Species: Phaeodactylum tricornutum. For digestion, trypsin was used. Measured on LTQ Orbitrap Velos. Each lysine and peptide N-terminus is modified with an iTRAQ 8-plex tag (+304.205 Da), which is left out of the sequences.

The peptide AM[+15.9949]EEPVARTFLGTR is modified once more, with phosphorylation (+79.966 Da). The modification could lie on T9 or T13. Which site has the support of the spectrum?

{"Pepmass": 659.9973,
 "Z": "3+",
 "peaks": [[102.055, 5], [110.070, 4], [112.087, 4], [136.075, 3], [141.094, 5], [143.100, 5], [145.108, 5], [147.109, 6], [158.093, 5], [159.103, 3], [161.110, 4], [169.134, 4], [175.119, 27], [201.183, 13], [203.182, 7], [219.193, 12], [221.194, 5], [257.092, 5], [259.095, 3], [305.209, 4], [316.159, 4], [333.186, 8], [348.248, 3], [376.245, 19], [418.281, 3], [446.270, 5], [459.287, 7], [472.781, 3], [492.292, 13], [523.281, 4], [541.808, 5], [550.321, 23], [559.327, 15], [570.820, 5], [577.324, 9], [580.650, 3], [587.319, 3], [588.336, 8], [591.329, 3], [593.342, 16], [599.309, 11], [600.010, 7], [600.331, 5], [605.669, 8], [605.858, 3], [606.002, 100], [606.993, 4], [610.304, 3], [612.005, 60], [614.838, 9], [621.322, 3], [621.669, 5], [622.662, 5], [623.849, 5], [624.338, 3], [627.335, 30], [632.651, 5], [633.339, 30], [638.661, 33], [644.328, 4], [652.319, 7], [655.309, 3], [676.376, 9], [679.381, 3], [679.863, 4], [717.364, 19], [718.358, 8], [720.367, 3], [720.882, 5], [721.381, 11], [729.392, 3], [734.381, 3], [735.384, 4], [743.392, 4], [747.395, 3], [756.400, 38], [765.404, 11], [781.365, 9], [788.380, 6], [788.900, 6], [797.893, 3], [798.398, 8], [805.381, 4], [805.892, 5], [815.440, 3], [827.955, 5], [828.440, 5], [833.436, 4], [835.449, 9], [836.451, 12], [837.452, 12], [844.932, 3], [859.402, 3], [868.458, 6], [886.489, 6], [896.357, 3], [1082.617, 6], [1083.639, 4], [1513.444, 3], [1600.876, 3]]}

T9 is the site: AM[+15.9949]EEPVART[+79.9663]FLGTR. What is seen for y3 at 333.186, y4 at 446.270 and y5 at 593.342 fits T9 and does not fit T13.

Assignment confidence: high
Peak assignments:
- 175.119: y1
- 333.186: y3
- 446.270: y4
- 593.342: y5
- 599.309: y10++
- 376.245: b1
- 523.281: b2
- 652.319: b3
- 781.365: b4
- 158.093: y1-NH3
- 316.159: y3-NH3
- 676.376: y6-H3PO4
- 550.321: y10-H3PO4++
- 614.838: y11-H3PO4++
- 655.309: y11-NH3++
- 459.287: b2-CH4SO
- 717.364: b4-CH4SO
- 644.328: b9-H3PO4++
- 348.248: a1
- 624.338: a3
- 627.335: parent-H3PO4+++
- 638.661: parent-CH4SO+++
- 102.055: immonium E
- 112.087: immonium R-NH3
- 305.209: whole tag